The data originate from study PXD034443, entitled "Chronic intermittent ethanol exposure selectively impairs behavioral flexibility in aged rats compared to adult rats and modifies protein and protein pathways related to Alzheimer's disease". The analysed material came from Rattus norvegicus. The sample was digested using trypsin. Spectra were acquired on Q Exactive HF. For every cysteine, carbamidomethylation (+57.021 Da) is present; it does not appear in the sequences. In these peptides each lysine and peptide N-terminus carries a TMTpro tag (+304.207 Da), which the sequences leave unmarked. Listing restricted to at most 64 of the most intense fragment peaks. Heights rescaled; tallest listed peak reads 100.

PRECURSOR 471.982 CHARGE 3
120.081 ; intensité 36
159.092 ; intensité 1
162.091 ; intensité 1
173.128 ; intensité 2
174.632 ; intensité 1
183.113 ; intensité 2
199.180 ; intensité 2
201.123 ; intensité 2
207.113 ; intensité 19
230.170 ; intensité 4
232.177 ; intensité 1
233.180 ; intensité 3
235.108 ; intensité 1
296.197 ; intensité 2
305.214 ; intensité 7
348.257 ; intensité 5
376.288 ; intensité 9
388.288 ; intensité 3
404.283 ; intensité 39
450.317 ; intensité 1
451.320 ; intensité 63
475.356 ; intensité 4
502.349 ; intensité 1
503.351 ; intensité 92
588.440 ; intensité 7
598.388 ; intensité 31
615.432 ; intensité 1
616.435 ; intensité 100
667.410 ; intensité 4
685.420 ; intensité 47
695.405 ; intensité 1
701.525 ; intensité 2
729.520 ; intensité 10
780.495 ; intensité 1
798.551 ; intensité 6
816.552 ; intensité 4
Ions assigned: 120.081 Imm-F | 173.128 internal IS-CO | 183.113 internal IS-H2O | 201.123 internal IS | 207.113 internal SF-CO | 235.108 internal SF | 305.214 whole tag | 376.288 a1 | 404.283 b1 | 451.320 y1 | 475.356 a2 | 503.351 b2 | 588.440 a3 | 598.388 y2 | 616.435 b3 | 667.410 y3-H2O | 685.420 y3 | 701.525 a4 | 729.520 b4 | 780.495 y4-H2O | 816.552 b5
Likeliest peptide: VVLISFK
Confidence in the match: very strong, 99%
Chemical formula: C56[13C]14H118N10[15N]4O15
Calculated mass: 1412.9252 Da
Share of listed intensity explained: 93%
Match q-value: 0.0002
Species: Rattus norvegicus
Observed mass: 1412.924 Da
Residues whose order the peaks leave open: none